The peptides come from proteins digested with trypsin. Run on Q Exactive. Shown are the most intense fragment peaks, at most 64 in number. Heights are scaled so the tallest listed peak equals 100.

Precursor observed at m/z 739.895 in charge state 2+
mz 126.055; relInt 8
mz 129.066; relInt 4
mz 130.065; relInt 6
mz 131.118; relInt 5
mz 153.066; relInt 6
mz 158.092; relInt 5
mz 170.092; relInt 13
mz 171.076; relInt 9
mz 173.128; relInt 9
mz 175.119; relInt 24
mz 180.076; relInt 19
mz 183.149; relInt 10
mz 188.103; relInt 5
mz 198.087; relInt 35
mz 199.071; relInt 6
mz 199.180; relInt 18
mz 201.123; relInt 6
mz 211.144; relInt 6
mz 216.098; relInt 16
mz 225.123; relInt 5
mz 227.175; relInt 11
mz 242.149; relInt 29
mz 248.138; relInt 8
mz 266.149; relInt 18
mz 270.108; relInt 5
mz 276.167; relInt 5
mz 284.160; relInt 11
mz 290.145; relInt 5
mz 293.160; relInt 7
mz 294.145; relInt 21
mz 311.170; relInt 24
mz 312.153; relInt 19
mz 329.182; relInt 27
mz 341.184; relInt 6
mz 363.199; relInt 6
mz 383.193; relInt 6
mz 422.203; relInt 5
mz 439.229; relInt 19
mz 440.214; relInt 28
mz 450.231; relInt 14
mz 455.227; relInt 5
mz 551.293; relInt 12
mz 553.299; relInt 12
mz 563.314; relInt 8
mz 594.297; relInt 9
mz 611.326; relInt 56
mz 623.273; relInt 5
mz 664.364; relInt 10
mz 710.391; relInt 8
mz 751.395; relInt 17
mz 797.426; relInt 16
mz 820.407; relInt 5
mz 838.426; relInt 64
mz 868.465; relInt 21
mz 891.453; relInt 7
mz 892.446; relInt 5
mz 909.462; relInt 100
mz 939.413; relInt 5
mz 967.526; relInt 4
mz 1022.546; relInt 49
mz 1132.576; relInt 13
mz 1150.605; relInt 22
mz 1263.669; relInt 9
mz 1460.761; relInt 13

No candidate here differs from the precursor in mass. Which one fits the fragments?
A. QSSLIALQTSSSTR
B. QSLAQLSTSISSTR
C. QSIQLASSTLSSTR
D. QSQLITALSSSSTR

Answer: C
b and y ions that find a matching peak: 6 for A, 11 for B, 13 for C and 9 for D.

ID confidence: confident, 99%
Fragment annotation:
y(1)-NH3 158.092
SI-CO internal 173.128
y(1) 175.119
a(2) 188.103
b(2)-H2O 198.087
b(2)-NH3 199.071
SI internal 201.123
b(2) 216.098
IQ internal 242.149
y(2) 276.167
b(3)-H2O 311.170
b(3)-NH3 312.153
b(3) 329.182
y(3) 363.199
b(4)-H2O 439.229
b(4)-NH3 440.214
y(4) 450.231
b(5)-NH3 553.299
y(5) 563.314
y(6) 664.364
y(7) 751.395
y(8)-H2O 820.407
y(8) 838.426
y(9)-H2O 891.453
y(9) 909.462
y(10) 1022.546
y(11) 1150.605